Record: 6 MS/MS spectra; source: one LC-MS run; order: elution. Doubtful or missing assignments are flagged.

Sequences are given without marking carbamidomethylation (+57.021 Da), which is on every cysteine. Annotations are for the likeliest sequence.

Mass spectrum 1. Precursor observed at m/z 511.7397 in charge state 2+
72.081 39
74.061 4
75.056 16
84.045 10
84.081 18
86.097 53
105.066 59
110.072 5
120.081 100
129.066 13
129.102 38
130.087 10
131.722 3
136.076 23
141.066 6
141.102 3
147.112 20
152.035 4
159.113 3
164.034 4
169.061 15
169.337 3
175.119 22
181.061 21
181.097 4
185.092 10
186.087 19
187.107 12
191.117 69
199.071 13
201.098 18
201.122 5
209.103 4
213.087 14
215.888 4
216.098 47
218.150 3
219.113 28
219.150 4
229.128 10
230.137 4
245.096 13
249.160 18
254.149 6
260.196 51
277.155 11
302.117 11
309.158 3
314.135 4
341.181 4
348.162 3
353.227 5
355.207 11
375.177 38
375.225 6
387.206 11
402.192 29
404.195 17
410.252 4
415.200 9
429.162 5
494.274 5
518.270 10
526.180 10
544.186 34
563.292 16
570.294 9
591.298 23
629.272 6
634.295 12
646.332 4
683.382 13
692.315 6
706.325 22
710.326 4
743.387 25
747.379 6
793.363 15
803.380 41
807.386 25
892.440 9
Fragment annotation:
84.05	imm Q-NH3
86.10	imm L/I
175.12	y1
199.07	b2-NH3
216.10	b2
375.18	y2-H2O
404.20	y6++
563.29	y4
646.33	y5-CH4SO
710.33	y5
743.39	y6-CH4SO
807.39	y6
Peptide matches:
- SQPM(ox)GLW(diox)R (confidence 50%)

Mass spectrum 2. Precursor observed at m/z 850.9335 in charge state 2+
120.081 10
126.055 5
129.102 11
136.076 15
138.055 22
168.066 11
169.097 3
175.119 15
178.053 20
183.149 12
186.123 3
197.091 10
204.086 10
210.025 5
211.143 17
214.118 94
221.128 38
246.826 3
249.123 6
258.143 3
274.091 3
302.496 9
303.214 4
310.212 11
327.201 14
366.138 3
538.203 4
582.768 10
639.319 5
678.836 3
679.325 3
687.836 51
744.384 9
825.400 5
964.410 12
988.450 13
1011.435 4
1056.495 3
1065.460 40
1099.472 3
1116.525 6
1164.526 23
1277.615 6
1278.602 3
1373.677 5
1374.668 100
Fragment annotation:
175.12	y1
183.15	internal-IP-CO
186.12	a2
197.09	b2-NH3
211.14	internal-IP
214.12	b2
258.14	internal-Q(deam)K
303.21	y2
310.21	internal-PLV
327.20	b3
582.77	y9++
639.32	y10++
678.84	y11-H2O++
679.33	y11-NH3++
687.84	y11++
744.38	y12++
964.41	y7
1065.46	y8
1164.53	y9
1277.62	y10
1374.67	y11
Peptide matches:
- VNIPLVTNEECQ(deam)KR (confidence 65%)
- VNIPLVTN(deam)EECQKR (confidence 30%)

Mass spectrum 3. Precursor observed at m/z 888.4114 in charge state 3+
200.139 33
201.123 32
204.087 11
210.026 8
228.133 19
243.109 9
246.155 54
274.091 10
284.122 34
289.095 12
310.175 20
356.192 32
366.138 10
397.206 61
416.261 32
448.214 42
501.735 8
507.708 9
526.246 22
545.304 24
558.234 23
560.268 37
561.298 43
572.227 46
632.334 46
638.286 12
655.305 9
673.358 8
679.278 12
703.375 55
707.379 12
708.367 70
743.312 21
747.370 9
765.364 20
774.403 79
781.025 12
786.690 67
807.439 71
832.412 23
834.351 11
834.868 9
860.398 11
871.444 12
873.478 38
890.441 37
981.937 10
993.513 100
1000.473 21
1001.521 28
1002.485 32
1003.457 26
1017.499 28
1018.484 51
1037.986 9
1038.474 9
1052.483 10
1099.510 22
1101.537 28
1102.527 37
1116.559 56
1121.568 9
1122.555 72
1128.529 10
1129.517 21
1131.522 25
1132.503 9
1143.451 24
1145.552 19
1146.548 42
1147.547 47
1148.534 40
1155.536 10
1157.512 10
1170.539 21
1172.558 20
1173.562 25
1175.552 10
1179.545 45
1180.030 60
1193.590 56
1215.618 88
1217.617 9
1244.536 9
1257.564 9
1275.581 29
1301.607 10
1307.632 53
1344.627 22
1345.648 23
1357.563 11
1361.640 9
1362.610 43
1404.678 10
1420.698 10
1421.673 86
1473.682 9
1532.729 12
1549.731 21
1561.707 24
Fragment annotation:
246.16	y2
289.10	b2
448.21	y4
561.30	y5
632.33	y6
638.29	y12++
703.38	y7
832.41	y8
1000.47	y10-NH3
1003.46	b9
1017.50	y10
1099.51	b21-H2O++
1102.53	b10
1121.57	y22-H2O++
1128.53	y11-H2O
1129.52	y11-NH3
1146.55	y11
1147.55	y11 isotope
1155.54	b11-H2O
1173.56	b11
1179.55	y23-NH3++
1257.56	y12-H2O
1275.58	y12
1301.61	b12
1344.63	y13-H2O
1362.61	y13
1561.71	y15
Peptide matches:
- CQN(deam)SKLEAAVAQSEQ(deam)QGEAALSDAR (confidence 30%)
- CQN(deam)SKLEAAVAQSEQQ(deam)GEAALSDAR (confidence 20%)
- CQNSKLEAAVAQ(deam)SEQ(deam)QGEAALSDAR (confidence 15%)
- CQNSKLEAAVAQ(deam)SEQQ(deam)GEAALSDAR (confidence 10%)

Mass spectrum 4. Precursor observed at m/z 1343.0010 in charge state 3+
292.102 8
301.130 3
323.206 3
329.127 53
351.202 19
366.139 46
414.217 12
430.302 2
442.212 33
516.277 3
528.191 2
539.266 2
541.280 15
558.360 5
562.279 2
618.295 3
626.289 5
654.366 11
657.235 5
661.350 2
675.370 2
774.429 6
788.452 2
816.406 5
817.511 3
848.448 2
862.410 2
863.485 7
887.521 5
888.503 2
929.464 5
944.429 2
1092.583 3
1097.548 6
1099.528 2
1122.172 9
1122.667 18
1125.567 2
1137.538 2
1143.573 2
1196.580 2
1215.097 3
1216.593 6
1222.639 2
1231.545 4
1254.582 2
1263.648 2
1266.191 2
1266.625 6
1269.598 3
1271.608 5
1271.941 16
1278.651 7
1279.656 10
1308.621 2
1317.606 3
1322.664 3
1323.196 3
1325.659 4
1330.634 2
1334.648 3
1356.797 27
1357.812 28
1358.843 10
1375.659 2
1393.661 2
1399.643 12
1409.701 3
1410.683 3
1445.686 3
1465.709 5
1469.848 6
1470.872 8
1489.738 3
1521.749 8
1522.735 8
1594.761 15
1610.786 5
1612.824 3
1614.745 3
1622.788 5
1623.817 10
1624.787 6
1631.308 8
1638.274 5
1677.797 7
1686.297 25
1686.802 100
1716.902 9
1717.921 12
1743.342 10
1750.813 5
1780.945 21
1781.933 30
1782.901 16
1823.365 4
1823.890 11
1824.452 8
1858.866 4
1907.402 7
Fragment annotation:
301.13	internal-GWG
329.13	internal-PAC
430.30	y4
442.21	internal-IPAC
539.27	internal-PACLP
541.28	b5
558.36	y6
654.37	b6
788.45	y8-H2O
863.49	y9
1137.54	y21++
1222.64	y12
1271.94	y35+++
1279.66	y13
1308.62	y24++
1393.66	b25-H2O++
1465.71	y14
1522.74	y15
1594.76	y29++
1610.79	b29++
1623.82	y16
1638.27	y30++
1677.80	y31-H2O++
1686.80	y31++
1743.34	y32++
1823.37	y33++
1858.87	y34++
1907.40	y35++
Peptide matches:
- VIPACLPSPNYVVADRTECFITGWGETQ(deam)GTFGAGLLK with an M+1 precursor (confidence 90%)
Explained intensity: 40%

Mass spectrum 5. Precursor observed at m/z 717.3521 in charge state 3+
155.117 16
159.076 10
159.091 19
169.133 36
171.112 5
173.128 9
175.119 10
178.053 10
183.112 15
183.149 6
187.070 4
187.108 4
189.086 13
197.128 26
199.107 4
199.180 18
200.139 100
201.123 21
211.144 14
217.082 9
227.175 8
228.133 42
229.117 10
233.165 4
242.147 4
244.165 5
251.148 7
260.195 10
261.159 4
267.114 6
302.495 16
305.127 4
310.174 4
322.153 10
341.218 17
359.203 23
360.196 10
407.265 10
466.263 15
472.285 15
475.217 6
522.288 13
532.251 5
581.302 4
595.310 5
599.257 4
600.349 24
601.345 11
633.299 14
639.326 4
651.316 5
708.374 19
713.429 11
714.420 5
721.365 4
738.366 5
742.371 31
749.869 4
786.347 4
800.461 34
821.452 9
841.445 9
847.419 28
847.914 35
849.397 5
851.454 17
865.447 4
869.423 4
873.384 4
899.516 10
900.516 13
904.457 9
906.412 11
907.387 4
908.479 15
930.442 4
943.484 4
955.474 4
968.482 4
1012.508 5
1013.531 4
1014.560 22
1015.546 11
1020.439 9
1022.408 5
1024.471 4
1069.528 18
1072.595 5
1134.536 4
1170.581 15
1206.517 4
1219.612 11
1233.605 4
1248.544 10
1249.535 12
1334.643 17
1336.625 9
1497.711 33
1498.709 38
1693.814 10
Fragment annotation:
189.09	a2
217.08	b2
466.26	y4
595.31	y5
742.37	y6
841.45	y7
955.47	y8
1012.51	y9
1069.53	y10
1170.58	y11
Peptide matches:
- DTPFGTFTLTGGNVFEYGVK (confidence 90%)
Precursor mass error: -1.1 ppm
Explained intensity: 10%

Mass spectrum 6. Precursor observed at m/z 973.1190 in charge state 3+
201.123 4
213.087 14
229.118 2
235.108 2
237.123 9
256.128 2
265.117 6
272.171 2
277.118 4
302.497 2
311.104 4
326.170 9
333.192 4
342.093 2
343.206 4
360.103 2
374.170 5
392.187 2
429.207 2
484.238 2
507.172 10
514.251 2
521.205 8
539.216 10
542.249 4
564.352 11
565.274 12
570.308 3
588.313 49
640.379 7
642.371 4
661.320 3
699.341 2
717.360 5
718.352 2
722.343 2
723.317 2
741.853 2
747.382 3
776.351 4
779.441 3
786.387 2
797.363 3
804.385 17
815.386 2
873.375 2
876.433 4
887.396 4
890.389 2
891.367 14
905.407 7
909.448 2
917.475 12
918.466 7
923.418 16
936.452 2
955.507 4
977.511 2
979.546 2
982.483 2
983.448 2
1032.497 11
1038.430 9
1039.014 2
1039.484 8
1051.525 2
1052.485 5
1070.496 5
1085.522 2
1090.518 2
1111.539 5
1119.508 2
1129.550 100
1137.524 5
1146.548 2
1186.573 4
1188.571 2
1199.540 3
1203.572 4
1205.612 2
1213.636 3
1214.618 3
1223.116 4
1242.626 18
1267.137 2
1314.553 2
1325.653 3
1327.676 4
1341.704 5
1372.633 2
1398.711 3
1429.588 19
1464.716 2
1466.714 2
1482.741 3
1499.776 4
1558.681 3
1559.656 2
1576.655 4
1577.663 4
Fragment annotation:
201.12	a2
213.09	internal-PD
229.12	b2
256.13	internal-PGT
277.12	internal-FQ(deam)
311.10	internal-YM(ox)
326.17	internal-IPD
333.19	y2
360.10	internal-Q(deam)DD
374.17	b3-H2O
392.19	b3
507.17	internal-FQ(deam)DD
521.21	b4-H2O
539.22	b4
542.25	internal-PDISE
565.27	y10++
570.31	y5-H2O
588.31	y5
661.32	internal-PSSIFQ(deam)
699.34	y6-H2O
717.36	y6
786.39	y7-H2O
804.39	y7
905.41	b8-H2O
917.48	y8
923.42	b8
1032.50	y9
1052.49	b9-H2O
1070.50	b9
1111.54	y10-H2O
1129.55	y10
1199.54	b10
1242.63	y11
1314.55	b11
1341.70	y12
1429.59	b12
1576.66	b13
1577.66	b13 isotope
Peptide matches:
- EVYM(ox)PSSIFQ(deam)DDFVIPDISEPGTWK (confidence 98%)
Precursor mass error: -2.2 ppm
Explained intensity: 65%

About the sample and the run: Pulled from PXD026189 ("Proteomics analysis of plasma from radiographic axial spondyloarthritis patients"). Source species: Homo sapiens. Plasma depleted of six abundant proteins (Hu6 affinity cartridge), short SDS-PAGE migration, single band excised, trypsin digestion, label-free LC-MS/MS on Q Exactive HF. Recorded for this sample: material: depleted plasma; treatment: adalimumab; clinical group: axial spondyloarthritis, non-responder. Proteins were digested with trypsin. The mass spectrometer used for acquisition was Q Exactive HF.